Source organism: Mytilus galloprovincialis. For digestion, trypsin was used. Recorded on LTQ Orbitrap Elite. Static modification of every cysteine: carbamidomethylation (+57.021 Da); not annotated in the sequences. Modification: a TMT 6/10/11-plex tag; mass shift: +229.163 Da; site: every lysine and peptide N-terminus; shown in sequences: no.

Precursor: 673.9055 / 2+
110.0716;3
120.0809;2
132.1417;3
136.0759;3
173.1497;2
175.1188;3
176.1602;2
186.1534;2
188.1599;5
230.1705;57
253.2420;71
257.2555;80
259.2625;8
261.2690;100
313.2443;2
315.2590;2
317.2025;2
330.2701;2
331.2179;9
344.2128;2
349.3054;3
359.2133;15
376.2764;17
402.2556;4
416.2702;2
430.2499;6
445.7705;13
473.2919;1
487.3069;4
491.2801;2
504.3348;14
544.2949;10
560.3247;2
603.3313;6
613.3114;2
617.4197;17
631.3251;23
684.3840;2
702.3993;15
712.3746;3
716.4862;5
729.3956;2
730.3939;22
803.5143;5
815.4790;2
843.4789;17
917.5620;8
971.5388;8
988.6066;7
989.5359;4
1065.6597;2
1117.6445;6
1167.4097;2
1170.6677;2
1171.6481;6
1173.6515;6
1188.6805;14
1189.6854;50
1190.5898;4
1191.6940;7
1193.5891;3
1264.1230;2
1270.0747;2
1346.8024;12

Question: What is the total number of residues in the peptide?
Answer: Length: 8 residues.

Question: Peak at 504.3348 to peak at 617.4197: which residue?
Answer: A residue mass of 113.0841, that of leucine or isoleucine (L/I), matches the observed gap of 113.0849.

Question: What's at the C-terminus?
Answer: Lysine, i.e. K.

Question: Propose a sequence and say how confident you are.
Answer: EANSVLQK
Probability correct: 0.99
Next best: none

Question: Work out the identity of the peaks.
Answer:
* 376.28 = y1+
* 504.33 = y2+
* 617.42 = y3+
* 716.49 = y4+
* 803.51 = y5+
* 917.56 = y6+
* 988.61 = y7+
* 359.21 = b1+
* 430.25 = b2+
* 544.29 = b3+
* 631.33 = b4+
* 730.39 = b5+
* 843.48 = b6+
* 971.54 = b7+
* 487.31 = y2-NH3+
* 613.31 = b4-H2O+
* 331.22 = a1+
* 603.33 = a4+
* 702.40 = a5+
* 815.48 = a6+
* 1346.80 = parent+
* 230.17 = tag ion

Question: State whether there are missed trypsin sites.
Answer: None present.